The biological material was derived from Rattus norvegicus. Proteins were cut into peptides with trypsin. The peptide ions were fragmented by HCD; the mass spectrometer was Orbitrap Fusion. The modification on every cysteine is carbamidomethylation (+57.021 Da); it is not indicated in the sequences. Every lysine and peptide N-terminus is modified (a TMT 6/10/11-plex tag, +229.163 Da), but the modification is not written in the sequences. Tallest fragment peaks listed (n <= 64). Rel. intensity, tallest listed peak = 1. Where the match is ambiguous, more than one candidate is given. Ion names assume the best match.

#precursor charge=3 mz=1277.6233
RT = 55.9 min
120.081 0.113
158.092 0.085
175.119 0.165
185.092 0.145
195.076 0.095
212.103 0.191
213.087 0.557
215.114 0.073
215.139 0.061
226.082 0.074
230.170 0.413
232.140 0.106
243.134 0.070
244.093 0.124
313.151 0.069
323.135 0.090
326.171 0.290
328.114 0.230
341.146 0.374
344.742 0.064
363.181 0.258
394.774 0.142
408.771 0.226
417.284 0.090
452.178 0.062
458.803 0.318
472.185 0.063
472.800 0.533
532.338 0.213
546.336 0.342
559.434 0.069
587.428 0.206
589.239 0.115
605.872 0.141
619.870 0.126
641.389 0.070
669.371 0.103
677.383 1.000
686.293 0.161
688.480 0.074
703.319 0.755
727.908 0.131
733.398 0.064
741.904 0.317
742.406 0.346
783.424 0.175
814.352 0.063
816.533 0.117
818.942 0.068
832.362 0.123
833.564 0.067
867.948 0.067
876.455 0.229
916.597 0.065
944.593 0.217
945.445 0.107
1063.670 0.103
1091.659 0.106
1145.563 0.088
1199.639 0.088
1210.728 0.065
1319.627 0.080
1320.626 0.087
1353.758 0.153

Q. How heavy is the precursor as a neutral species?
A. It comes to 3829.848 Da, via (m/z − 1.00728) × 3.

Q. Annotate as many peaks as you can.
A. 175.12 [y1] | 232.14 [y2] | 363.18 [y3] | 703.32 [y6] | 832.36 [y7] | 945.45 [y8] | 1145.56 [y10] | 1319.63 [y12] | 587.43 [b1] | 688.48 [b2] | 344.74 [b2^2] | 816.53 [b3] | 408.77 [b3^2] | 944.59 [b4] | 472.80 [b4^2] | 1091.66 [b5] | 546.34 [b5^2] | 619.87 [b6^2] | 1353.76 [b7] | 677.38 [b7^2] | 741.90 [b8^2] | 158.09 [y1-NH3] | 215.11 [y2-NH3] | 589.24 [y5-NH3] | 686.29 [y6-NH3] | 814.35 [y7-H2O] | 733.40 [b8-NH3^2] | 559.43 [a1] | 916.60 [a4] | 1063.67 [a5] | 185.09 [int(DP-CO)] | 212.10 [int(PN)] | 213.09 [int(DP)] | 215.14 [int(LE-CO)] | 226.08 [int(NE-H2O)] | 243.13 [int(LE)] | 244.09 [int(NE)] | 323.14 [int(EPN-H2O)] | 326.17 [int(PDL)] | 328.11 [int(DPD)] | 341.15 [int(EPN)] | 472.19 [int(PNEM)] | 120.08 [Imm-F] | 230.17 [whole tag] | 742.41 [b8^2 iso1] | 1320.63 [y12 iso1]

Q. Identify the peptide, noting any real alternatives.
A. KTQQFFDEM[Oxidation]ADPDLLEESSSLLEPNEMGR, confident

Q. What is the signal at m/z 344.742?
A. Peak m/z 344.742 -> b2^2: the first 2 residues (KT), charge 2+.

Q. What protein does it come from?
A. V-type proton ATPase 116 kDa subunit a 1 (Atp6v0a1, P25286), residues 134 to 162.

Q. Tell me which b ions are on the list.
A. b1, b2, b3, b4, b5, b6, b7 and b8.

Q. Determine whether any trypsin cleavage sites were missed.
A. Yes, 1; the enzyme did not cut after K1.